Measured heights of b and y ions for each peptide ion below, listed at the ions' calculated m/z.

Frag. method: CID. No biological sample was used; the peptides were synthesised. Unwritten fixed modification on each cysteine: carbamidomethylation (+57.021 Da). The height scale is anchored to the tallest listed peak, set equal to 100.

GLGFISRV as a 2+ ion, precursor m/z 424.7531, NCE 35
474.303;100% (y4)
678.393;87% (y6)
361.219;54% (y3)
375.203;47% (b4)
366.214;34% (b7^2)
488.287;31% (b5)
171.113;21% (b2)
731.420;18% (b7)
621.372;16% (y5)
339.700;11% (y6^2)
228.134;10% (b3)
274.187;9% (y2)
575.319;5% (b6)
311.190;1% (y5^2)
396.242;1% (y7^2)
237.655;1% (y4^2)

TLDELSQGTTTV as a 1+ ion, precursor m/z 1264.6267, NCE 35
1147.548;100% (b11)
945.452;77% (b9)
1046.500;75% (b10)
693.341;66% (y7)
787.383;60% (b7)
606.309;42% (y6)
844.405;41% (b8)
806.425;15% (y8)
572.293;15% (b5)
1050.495;12% (y10)
935.468;11% (y9)
659.325;11% (b6)
459.209;5% (b4)
478.251;4% (y5)
421.229;3% (y4)
1163.579;1% (y11)

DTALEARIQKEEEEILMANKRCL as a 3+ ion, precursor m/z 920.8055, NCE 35
892.449;100% (y7)
1005.533;84% (y8)
761.409;71% (y6)
998.527;62% (b9)
690.372;35% (y5)
757.378;27% (b13^2)
757.384;27% (b7)
1118.617;27% (y9)
870.468;25% (b8)
878.442;23% (b15^2)
1116.085;20% (y18^2)
1157.091;18% (b20^2)
821.900;16% (b14^2)
1180.607;16% (y19^2)
1126.621;15% (b10)
1000.504;13% (b17^2)
448.234;13% (y3)
1247.660;12% (y10)
576.329;11% (y4)
817.897;9% (y13^2)
1255.664;9% (b11)
628.336;8% (b11^2)
688.855;8% (y11^2)
934.984;8% (b16^2)
753.376;8% (y12^2)
1272.667;7% (y21^2)
503.270;7% (y8^2)
1002.516;7% (y16^2)
692.857;7% (b12^2)
1384.707;7% (b12)
446.728;6% (y7^2)
1376.703;5% (y11)
559.812;5% (y9^2)
1080.567;5% (y17^2)
624.334;5% (y10^2)
530.246;4% (b5)
601.283;4% (b6)
1237.149;4% (y20^2)
1235.142;4% (b21^2)
1513.749;4% (b13)
401.203;4% (b4)
1036.022;4% (b18^2)
1642.792;4% (b14)
1093.044;3% (b19^2)
1505.745;3% (y12)
288.119;2% (b3)
381.208;2% (y6^2)
1755.876;2% (b15)
292.133;2% (y2)
1315.157;1% (b22^2)
1634.788;1% (y13)
1868.960;1% (b16)
379.196;1% (b7^2)
1762.883;1% (y14)

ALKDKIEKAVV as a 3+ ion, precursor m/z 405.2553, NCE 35
515.319;100% (y9^2)
548.840;71% (b10^2)
399.740;22% (b7^2)
157.115;15% (b3^2)
329.710;11% (y6^2)
545.329;11% (y5)
393.758;10% (y7^2)
499.306;10% (b9^2)
556.345;8% (b5)
571.861;8% (y10^2)
335.218;8% (b6^2)
185.128;7% (b2)
428.250;7% (b4)
451.271;6% (y8^2)
463.787;4% (b8^2)
416.287;3% (y4)
118.086;3% (y1)
658.413;2% (y6)
669.429;2% (b6)
313.223;2% (b3)
217.155;2% (y2)
901.535;1% (y8)
786.508;1% (y7)
798.472;1% (b7)
278.676;1% (b5^2)
926.567;1% (b8)
288.192;1% (y3)
273.168;1% (y5^2)

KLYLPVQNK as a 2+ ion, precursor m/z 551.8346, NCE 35
585.336;100% (y5)
861.483;95% (y7)
974.567;63% (y8)
518.334;46% (b4)
698.420;38% (y6)
842.513;11% (b7)
242.186;10% (b2)
714.455;9% (b6)
405.250;9% (b3)
261.156;7% (y2)
389.214;5% (y3)
956.556;5% (b8)
488.283;4% (y4)
244.645;2% (y4^2)
615.386;1% (b5)
293.171;1% (y5^2)
308.197;1% (b5^2)
357.731;1% (b6^2)
349.713;1% (y6^2)
431.245;1% (y7^2)
259.670;1% (b4^2)
478.782;1% (b8^2)